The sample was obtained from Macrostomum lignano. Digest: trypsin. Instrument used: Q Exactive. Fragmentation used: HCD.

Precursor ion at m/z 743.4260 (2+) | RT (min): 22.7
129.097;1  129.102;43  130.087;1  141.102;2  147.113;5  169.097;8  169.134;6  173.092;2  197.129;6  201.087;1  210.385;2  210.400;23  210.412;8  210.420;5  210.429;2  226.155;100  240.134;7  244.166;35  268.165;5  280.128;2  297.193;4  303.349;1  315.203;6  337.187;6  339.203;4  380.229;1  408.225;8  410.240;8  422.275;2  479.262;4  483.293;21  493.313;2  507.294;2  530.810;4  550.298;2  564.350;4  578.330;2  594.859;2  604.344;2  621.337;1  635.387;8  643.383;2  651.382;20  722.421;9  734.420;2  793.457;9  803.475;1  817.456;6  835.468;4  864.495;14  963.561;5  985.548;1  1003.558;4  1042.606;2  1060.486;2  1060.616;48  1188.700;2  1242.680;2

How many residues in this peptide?
A total of 16 residues.

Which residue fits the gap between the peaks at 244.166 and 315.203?
The two peaks differ by 71.037; this matches alanine (A), residue mass 71.037.

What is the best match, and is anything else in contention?
* EAPKPVAAAPAPAAPK [secure, 99%]

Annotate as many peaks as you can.
129.102 -> y1-H2O | 130.087 -> y1-NH3 | 141.102 -> int AP-CO | 147.113 -> y1 | 169.097 -> int AP | 169.134 -> int PV-CO | 173.092 -> a2 | 197.129 -> int PV | 201.087 -> b2 | 226.155 -> y2-H2O | 240.134 -> int AAP | 244.166 -> y2 | 268.165 -> int PVA | 280.128 -> b3-H2O | 297.193 -> y3-H2O | 315.203 -> y3 | 337.187 -> int APAP | 339.203 -> int PVAA | 408.225 -> b4-H2O | 410.240 -> int PVAAA | 422.275 -> int PKPV | 483.293 -> y5 | 493.313 -> int PKPVA | 507.294 -> int PVAAAP | 530.810 -> y12^2 | 564.350 -> int PKPVAA | 594.859 -> y13^2 | 604.344 -> b6-H2O | 643.383 -> y14^2 | 651.382 -> y7 | 722.421 -> y8 | 734.420 -> precursor-H2O^2 | 793.457 -> y9 | 817.456 -> b9-H2O | 835.468 -> b9 | 864.495 -> y10 | 963.561 -> y11 | 985.548 -> b11-H2O | 1003.558 -> b11 | 1060.616 -> y12 | 1188.700 -> y13 | 1242.680 -> b14

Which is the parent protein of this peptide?
H15 domain-containing protein (BOX15_Mlig032874g2, A0A267F665), residues 161 to 176.

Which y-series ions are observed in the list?
y1, y2, y3, y5, y7, y8, y9, y10, y11, y12, y13 and y14.

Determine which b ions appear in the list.
b2, b9, b11 and b14.

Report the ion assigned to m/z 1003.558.
m/z 1003.558 is due to b11, that is, the first 11 residues (EAPKPVAAAPA), charge 1+.